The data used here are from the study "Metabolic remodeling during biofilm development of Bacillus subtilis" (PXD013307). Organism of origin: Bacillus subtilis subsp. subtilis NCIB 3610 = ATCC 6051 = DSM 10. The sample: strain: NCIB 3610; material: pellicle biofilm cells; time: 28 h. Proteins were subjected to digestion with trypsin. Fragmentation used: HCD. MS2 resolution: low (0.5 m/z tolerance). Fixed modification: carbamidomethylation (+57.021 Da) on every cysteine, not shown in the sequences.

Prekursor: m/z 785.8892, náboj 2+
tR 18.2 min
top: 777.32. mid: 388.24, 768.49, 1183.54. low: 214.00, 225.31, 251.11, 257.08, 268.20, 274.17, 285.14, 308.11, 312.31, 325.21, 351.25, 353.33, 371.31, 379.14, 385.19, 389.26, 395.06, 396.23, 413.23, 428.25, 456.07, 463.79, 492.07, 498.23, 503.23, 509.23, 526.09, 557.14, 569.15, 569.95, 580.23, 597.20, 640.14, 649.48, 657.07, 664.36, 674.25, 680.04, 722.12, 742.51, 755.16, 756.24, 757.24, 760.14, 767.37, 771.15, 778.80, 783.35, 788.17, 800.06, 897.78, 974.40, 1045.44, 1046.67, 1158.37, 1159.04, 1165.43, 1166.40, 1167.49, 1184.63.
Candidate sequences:
1. QRGALAGENGNDNVR, 0.99
PTMs: none
Calculated monoisotopic mass: 1569.7608 Da
Explained intensity: 60%
Bonds covered: 9 of 14
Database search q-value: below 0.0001
Species: Bacillus subtilis
Neutral mass: 1569.764 Da
Residues the ladder does not order: Q1-R2, G3-A4, G7-E8, G10-N11, V14-R15
Annotation: 268.20 -> b2-NH3, 274.17 -> y2, 285.14 -> b2, 388.24 -> y3, 389.26 -> y3 iso1, 396.23 -> b4-NH3, 413.23 -> b4, 498.23 -> a5, 503.23 -> y4, 597.20 -> b6, 674.25 -> y6, 777.32 -> precursor-H2O++, 783.35 -> b8, 974.40 -> y9, 1045.44 -> y10, 1166.40 -> b12-NH3, 1167.49 -> b12-NH3 iso1, 1183.54 -> b12, 1184.63 -> b12 iso1